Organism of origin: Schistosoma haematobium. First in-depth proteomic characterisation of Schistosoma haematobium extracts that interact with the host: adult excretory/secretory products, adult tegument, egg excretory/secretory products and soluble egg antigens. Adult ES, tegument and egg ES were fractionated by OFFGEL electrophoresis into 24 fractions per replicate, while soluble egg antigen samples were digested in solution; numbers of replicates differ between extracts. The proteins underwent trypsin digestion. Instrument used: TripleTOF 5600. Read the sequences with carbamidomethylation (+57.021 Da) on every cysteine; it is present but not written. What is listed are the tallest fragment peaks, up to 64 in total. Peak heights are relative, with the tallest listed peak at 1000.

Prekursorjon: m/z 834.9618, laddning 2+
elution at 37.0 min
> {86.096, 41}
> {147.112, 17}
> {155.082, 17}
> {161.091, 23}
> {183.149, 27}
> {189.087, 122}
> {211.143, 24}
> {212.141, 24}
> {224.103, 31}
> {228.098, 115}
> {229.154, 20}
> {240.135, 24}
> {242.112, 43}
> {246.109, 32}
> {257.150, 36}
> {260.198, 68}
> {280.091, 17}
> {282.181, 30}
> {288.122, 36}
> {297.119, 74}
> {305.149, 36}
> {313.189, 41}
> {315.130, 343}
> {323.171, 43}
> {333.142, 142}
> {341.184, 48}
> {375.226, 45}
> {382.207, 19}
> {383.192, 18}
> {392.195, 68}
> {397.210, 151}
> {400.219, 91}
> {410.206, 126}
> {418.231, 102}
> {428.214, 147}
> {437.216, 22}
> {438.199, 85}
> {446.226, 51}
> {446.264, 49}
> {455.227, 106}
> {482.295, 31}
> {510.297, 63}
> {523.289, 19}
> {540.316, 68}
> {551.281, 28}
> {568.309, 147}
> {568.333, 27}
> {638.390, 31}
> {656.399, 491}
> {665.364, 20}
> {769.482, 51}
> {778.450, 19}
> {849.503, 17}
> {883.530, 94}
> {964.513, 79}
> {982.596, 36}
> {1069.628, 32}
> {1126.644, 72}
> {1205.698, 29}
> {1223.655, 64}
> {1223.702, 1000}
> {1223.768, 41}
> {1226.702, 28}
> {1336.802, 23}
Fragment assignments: [(86.10, "imm(L/I)"), (147.11, "y1"), (155.08, "int(PG)"), (161.09, "a2"), (183.15, "int(IP-CO)"), (189.09, "b2"), (211.14, "int(IP)"), (224.10, "int(PGS-H2O)"), (228.10, "b3-H2O"), (242.11, "int(PGS)"), (246.11, "b3"), (260.20, "y2"), (282.18, "int(PLA)"), (305.15, "a4"), (315.13, "b4-H2O"), (333.14, "b4"), (341.18, "int(PGSV)"), (375.23, "y3"), (397.21, "int(PLAD)"), (418.23, "a5"), (428.21, "b5-H2O"), (446.23, "b5"), (446.26, "y4"), (455.23, "int(PGSVN)"), (510.30, "int(PLADL)"), (568.31, "int(PGSVNI)"), (638.39, "y6-H2O"), (656.40, "y6"), (769.48, "y7"), (883.53, "y8"), (982.60, "y9"), (1069.63, "y10"), (1126.64, "y11"), (1205.70, "y12-H2O"), (1223.66, "b13"), (1223.70, "y12"), (1336.80, "y13")]
Candidate: STGSIPGSVNIPLADLK
Assignment confidence: 99%
Elemental formula: C73H125N19O25 | Calculated monoisotopic mass: 1667.9094 Da | Backbone bonds with an ion: 14 of 16 | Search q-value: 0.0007 | Observed mass: 1667.909 Da | Order taken from the database: S1-T2, P12-L13